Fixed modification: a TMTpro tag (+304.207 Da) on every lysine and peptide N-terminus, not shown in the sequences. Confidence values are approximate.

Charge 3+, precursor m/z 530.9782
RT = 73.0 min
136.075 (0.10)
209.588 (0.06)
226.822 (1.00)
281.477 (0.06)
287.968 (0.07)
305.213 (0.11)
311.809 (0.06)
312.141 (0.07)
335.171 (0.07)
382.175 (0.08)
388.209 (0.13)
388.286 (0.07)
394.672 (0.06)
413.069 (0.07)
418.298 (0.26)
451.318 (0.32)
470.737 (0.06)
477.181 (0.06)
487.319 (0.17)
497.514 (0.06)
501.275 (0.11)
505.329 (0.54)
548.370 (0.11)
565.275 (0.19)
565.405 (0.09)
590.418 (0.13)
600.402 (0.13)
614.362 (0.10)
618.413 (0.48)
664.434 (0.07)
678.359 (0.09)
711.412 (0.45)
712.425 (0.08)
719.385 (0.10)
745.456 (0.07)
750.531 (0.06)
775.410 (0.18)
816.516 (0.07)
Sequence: ISLPTPIM[Oxidation]SGVR
Probability correct: 0.99
Next best: none in contention
Elemental formula: C64[13C]7H124N16[15N]2O20S
Precursor mass error: -0.5 ppm
Intensity explained: 52%
Backbone bonds with an ion: 6 of 11
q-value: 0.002
Marked peaks: 505.33 b2+, 618.41 b3+, 711.41 y7-CH4SO+, 418.30 b1+, 565.28 y5+, 775.41 y7+, 487.32 b2-H2O+, 600.40 b3-H2O+, 388.21 y7++, 590.42 a3+, 305.21 whole tag, 501.28 y5-CH4SO+, 614.36 y6-CH4SO+, 678.36 y6+, 816.52 b5+

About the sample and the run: Digestion of the proteins employed trypsin. Recorded on Orbitrap Fusion Lumos.